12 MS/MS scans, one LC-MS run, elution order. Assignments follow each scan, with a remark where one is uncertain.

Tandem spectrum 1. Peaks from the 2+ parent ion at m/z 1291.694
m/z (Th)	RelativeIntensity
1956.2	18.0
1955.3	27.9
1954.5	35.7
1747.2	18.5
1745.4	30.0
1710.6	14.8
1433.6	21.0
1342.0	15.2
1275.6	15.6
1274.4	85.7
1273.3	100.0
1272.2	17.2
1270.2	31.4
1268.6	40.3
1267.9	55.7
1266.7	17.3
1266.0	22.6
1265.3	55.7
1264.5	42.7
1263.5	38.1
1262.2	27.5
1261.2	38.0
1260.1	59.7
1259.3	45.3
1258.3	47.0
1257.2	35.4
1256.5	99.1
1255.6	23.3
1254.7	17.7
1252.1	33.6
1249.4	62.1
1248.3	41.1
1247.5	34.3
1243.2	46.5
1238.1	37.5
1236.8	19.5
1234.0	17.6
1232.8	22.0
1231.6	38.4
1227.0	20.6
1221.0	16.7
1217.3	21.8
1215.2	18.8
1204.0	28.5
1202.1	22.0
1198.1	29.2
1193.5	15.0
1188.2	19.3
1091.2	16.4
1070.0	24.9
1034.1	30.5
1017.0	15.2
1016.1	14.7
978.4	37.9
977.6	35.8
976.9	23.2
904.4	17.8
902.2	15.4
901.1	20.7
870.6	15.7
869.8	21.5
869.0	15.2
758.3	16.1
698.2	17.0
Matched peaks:
  758.3 y8
  977.6 y20^2
  1034.1 y21^2
  1256.5 y13
Match: SSGGILLPTTAQAKPQSGEVVAVGEGK at M+1
Confidence: 60%

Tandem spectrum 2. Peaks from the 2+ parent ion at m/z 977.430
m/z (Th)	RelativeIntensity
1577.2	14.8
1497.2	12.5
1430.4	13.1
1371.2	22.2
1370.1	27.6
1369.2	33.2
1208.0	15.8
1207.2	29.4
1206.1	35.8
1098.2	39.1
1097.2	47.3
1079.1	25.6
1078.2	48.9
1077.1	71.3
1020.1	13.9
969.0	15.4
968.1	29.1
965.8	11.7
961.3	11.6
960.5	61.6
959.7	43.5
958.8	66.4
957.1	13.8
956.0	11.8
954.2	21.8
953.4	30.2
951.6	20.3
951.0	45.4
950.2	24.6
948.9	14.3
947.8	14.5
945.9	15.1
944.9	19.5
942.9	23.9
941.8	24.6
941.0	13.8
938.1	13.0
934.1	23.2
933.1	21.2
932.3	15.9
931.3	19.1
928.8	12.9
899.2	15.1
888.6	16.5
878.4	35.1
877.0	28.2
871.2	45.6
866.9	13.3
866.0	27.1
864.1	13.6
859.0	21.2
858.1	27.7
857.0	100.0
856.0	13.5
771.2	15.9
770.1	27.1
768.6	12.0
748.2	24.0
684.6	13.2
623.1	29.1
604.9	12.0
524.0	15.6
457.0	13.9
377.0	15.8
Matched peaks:
  377.0 y3
  457.0 b4
  524.0 y4
  604.9 y5-H2O
  623.1 y5
  748.2 b6
  770.1 y6
  771.2 y6 iso1
  857.0 y7
  858.1 y7 iso1
  871.2 y14^2
  877.0 b7
  934.1 b8
  968.1 precursor-H2O^2
  1020.1 y8
  1077.1 y9
  1078.2 y9 iso1
  1097.2 b9
  1098.2 b9 iso1
  1206.1 y10
  1207.2 y10 iso1
  1369.2 y11
  1370.1 y11 iso1
  1430.4 b12
  1497.2 y12
Match: LVEDQYEGYSFVM(+15.99)N(+0.98)DK
Confidence: 85%

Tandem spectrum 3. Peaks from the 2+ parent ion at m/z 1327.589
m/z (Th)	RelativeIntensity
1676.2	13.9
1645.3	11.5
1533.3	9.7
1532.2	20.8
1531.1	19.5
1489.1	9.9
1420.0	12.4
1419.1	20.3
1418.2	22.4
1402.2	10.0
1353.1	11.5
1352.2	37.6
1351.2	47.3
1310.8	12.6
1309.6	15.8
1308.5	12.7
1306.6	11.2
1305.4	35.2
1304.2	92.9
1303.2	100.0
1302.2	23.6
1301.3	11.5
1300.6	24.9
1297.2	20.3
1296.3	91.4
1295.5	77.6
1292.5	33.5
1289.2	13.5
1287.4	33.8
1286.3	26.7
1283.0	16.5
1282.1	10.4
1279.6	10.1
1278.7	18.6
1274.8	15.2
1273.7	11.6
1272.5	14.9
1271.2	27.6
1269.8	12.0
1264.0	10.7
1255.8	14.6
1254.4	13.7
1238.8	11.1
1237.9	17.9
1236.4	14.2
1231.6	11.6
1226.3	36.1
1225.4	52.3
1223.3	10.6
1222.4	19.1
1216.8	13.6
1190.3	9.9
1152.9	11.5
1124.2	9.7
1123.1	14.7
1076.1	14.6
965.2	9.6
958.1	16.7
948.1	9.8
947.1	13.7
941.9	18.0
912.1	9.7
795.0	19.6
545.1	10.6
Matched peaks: -
Match: no peptide assigned

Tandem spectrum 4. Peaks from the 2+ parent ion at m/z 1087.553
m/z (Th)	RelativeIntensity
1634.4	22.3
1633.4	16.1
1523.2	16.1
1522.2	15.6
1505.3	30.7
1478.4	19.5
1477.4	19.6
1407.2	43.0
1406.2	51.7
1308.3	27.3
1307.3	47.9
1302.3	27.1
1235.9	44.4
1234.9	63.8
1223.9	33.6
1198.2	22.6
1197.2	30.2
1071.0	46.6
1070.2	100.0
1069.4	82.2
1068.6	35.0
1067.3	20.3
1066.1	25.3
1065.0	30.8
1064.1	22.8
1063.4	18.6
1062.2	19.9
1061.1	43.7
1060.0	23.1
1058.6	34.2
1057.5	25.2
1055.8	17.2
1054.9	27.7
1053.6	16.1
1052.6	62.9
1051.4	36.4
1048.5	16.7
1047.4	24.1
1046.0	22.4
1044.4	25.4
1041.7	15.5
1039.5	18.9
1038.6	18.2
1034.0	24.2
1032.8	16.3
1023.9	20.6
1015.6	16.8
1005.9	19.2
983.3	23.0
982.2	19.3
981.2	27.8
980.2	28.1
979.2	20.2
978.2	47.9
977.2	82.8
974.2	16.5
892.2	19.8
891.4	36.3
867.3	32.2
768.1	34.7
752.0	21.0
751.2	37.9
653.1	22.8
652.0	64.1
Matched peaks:
  652.0 y5
  653.1 y5 iso1
  751.2 y6
  752.0 y6 iso1
  768.1 b8
  867.3 b9
  977.2 y8
  978.2 y8 iso1
  1197.2 b12
  1198.2 b12 iso1
  1307.3 y11
  1308.3 y11 iso1
  1406.2 y12
  1407.2 y12 iso1
  1505.3 y13
  1633.4 y15
Match: LVNDVGAVVNTDPEVNN(+0.98)YLK
Confidence: 30%
Lower-ranked matches: LVNDVGAVVNTDPEVN(+0.98)NYLK [20%]

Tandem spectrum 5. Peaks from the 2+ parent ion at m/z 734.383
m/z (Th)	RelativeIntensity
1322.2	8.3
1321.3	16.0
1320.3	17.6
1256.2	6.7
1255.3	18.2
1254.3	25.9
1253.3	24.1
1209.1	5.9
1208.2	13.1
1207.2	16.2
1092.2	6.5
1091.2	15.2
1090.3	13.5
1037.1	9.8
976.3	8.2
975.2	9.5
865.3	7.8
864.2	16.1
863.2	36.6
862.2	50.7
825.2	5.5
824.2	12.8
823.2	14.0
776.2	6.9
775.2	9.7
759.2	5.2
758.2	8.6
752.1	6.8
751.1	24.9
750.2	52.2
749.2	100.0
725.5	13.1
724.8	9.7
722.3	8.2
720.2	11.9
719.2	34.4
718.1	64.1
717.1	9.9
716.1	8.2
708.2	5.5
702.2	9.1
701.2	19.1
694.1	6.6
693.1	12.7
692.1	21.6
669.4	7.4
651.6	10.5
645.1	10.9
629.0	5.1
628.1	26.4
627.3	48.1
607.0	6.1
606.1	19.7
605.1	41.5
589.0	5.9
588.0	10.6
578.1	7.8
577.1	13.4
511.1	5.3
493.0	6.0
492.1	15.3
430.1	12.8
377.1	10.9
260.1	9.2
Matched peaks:
  260.1 y2
  430.1 y4
  492.1 b4
  493.0 b4 iso1
  577.1 y5
  588.0 b5-NH3
  605.1 b5
  606.1 b5 iso1
  627.3 y11^2
  692.1 y6
  693.1 y6 iso1
  718.1 b6
  719.2 b6 iso1
  724.8 precursor-H2O^2
  749.2 y7
  750.2 y7 iso1
  758.2 b7-NH3
  759.2 b7-NH3 iso1
  775.2 b7
  862.2 y8
  975.2 y9
  1037.1 b9
  1090.3 y10
  1207.2 b11
  1208.2 b11 iso1
  1253.3 y11
  1320.3 b12
  1321.3 b12 iso1
Match: NVYDIIGDM(+15.99)GLLK at M+1
Confidence: 99%

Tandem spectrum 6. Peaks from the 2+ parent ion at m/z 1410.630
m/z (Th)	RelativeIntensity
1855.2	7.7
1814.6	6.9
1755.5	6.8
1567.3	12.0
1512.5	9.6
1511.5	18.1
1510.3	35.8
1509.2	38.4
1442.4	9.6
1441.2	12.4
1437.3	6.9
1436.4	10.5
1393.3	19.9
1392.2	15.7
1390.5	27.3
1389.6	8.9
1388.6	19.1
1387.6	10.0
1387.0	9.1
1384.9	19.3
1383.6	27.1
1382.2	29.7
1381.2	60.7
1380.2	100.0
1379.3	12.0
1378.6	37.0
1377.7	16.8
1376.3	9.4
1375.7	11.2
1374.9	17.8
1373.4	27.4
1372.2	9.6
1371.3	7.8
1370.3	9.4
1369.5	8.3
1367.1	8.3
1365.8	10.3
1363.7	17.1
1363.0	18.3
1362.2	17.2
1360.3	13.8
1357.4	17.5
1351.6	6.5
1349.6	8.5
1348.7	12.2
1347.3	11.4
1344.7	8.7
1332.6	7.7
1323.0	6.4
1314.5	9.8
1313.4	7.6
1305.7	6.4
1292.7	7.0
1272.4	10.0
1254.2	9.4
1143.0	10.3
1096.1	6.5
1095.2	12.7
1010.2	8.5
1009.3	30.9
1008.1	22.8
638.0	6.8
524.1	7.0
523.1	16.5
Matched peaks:
  523.1 y5
  524.1 y5 iso1
  638.0 y6
  1008.1 y10
  1095.2 y11
  1096.1 y11 iso1
  1254.2 b11
  1380.2 y14
  1381.2 y14 iso1
Match: M(+15.99)MEEPLAFTSTWPSTSPATTN(+0.98)GGYAR
Confidence: 35%

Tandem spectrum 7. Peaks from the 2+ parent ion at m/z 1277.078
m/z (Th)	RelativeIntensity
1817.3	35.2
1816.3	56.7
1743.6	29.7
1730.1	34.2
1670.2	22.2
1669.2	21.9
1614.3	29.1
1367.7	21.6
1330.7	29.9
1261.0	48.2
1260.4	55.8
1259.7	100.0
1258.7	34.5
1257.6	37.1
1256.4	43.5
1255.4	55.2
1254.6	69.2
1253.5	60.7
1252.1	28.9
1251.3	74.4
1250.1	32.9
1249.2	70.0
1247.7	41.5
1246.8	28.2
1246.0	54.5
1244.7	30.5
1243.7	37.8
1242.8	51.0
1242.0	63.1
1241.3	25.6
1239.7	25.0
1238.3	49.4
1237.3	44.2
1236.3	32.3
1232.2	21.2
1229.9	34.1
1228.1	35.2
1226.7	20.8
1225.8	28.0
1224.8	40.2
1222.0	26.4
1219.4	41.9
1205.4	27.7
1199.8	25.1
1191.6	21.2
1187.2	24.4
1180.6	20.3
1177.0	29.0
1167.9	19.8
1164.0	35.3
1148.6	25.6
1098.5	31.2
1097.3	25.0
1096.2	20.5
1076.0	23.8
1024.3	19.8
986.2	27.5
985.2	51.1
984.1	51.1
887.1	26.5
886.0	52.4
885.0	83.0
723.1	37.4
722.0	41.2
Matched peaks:
  722.0 y6
  885.0 y7
  886.0 y7 iso1
  984.1 y8
  1097.3 y9
  1167.9 y21^2
Match: FATFIASSN(+0.98)GNDETIVYGMAQC(+57.02)R
Confidence: 25%
Lower-ranked matches: FATFIASSNGNDETIVYGMAQ(+0.98)C(+57.02)R [10%]; FATFIASSNGN(+0.98)DETIVYGMAQC(+57.02)R [10%]

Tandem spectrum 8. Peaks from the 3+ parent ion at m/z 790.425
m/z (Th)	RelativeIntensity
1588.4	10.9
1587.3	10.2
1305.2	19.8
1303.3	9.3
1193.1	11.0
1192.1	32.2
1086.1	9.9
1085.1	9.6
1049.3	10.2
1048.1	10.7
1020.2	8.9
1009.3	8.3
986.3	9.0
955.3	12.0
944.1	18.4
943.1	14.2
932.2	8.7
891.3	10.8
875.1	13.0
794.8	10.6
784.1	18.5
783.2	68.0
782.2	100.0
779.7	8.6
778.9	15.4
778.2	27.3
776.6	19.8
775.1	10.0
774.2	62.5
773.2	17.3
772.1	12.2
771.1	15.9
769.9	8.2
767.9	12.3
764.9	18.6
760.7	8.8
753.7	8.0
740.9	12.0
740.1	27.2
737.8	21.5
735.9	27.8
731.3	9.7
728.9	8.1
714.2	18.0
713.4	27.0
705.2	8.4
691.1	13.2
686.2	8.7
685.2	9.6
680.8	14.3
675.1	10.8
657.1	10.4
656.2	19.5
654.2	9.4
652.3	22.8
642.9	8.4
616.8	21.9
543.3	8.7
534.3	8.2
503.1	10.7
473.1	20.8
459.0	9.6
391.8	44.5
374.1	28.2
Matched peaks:
  391.8 y7^2
  459.0 y4
  543.3 b10^2 or b5
  616.8 b11^2
  642.9 y12^2
  652.3 b12^2
  656.2 b6
  657.1 b6 iso1
  680.8 b13^2
  685.2 y6
  737.8 b14^2
  771.1 b7
  782.2 y7
  891.3 b17^2
  955.3 b9-NH3
  1009.3 y9
  1048.1 b20^2
  1303.3 b12
Match: PGLQFIDNSLFAGNLPPELAQK
Confidence: 90%

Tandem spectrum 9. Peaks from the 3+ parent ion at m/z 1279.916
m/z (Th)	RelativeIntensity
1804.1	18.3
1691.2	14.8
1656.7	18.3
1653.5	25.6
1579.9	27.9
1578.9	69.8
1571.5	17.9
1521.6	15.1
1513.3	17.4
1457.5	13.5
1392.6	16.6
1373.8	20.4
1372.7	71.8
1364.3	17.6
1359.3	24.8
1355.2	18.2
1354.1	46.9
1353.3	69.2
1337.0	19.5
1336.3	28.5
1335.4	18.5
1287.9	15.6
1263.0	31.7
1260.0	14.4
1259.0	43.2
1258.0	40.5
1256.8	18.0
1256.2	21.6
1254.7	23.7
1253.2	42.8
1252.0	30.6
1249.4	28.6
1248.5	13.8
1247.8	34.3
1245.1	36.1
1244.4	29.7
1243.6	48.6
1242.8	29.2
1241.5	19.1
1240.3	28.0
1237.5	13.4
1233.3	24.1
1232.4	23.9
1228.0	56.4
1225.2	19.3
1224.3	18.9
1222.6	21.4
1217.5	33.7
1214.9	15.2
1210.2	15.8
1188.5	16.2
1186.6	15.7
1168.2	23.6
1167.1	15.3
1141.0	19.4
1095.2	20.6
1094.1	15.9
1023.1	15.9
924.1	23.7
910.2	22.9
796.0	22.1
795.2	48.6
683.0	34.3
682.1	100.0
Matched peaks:
  682.1 y5 or b7
  795.2 y6
  1242.8 y22^2
  1335.4 b13-H2O
  1337.0 b25^2
  1372.7 b26^2
  1392.6 y25^2
  1457.5 b28^2 or y26^2
  1578.9 b30^2 or y28^2
Match: LIGPN(+0.98)GEENEIDAPDDSYILDSAENAGLELPYSC(+57.02)R
Confidence: 45%
Lower-ranked matches: LIGPNGEEN(+0.98)EIDAPDDSYILDSAENAGLELPYSC(+57.02)R [5%]

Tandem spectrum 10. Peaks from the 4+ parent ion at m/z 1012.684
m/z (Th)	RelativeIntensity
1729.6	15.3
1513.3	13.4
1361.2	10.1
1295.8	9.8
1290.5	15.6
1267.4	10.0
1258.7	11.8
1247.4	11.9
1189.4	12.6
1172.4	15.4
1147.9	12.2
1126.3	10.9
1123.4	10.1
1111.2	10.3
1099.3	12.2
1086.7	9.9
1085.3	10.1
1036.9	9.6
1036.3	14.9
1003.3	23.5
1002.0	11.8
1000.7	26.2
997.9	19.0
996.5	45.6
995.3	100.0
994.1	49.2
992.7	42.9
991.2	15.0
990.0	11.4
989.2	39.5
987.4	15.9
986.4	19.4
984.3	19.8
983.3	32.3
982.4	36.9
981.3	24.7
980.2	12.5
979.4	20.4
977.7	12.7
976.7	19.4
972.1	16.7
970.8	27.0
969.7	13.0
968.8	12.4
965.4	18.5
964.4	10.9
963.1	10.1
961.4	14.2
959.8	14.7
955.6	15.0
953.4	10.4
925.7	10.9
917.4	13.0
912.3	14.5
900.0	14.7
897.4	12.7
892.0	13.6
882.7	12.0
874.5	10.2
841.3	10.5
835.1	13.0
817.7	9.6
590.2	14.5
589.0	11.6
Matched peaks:
  964.4 y8-H2O
  965.4 y8-NH3
  982.4 y8
  1729.6 b30^2
Match: SFNEGC(+57.02)DGGLM(+15.99)DYAYEFVVQNHGIDTEDDYPFLGR at M+1
Confidence: 40%
Lower-ranked matches: SFN(+0.98)EGC(+57.02)DGGLM(+15.99)DYAYEFVVQNHGIDTEDDYPFLGR [10%]; SFNEGC(+57.02)DGGLM(+15.99)DYAYEFVVQN(+0.98)HGIDTEDDYPFLGR [5%]

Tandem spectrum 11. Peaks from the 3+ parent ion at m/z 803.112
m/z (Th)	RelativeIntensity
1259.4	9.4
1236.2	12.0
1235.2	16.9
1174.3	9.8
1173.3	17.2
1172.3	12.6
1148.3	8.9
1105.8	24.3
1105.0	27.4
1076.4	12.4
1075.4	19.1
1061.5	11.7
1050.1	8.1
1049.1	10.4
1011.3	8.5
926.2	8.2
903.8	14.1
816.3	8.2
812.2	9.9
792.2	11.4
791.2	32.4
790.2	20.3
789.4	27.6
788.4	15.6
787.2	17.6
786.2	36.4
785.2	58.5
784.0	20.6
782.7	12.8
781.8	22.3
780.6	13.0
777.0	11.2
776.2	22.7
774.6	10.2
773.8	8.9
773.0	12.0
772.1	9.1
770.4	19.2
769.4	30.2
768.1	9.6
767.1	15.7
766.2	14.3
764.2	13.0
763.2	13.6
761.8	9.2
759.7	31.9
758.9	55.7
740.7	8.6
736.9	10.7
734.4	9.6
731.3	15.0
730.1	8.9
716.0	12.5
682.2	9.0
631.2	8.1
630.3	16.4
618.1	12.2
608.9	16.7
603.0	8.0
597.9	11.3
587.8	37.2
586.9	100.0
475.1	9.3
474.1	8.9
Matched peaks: -
Match: unassigned

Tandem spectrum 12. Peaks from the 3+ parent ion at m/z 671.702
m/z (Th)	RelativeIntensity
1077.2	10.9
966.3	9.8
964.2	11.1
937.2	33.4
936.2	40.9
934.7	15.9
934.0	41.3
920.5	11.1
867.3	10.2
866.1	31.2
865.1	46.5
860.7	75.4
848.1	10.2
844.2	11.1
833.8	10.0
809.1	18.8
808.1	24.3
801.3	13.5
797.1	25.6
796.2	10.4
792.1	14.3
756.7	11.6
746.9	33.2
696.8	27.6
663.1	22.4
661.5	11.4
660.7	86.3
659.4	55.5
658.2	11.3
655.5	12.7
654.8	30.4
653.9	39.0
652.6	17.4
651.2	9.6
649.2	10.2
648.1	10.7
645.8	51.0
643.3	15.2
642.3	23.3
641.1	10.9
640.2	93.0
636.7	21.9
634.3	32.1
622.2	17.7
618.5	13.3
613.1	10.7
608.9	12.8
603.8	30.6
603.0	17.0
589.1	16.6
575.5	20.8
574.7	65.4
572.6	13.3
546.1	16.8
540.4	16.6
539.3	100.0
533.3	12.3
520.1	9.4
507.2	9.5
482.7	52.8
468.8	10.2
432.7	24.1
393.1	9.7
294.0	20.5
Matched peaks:
  294.0 y2
  393.1 y3
  482.7 b10^2
  539.3 b11^2
  574.7 b12^2
  603.8 b13^2
  622.2 y5
  746.9 b15^2
  808.1 y6
  848.1 y7-NH3
  860.7 b17^2
  865.1 y7
  866.1 y7 iso1
  934.0 b18^2
  936.2 y8
  964.2 b10
  1077.2 b11
Match: GPVAANINNLLAGWTQVFK
Confidence: 90%

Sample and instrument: Digestion enzyme: trypsin. The peptide ions were fragmented by CID. Fragment masses are of low resolution, good to about 0.5 m/z.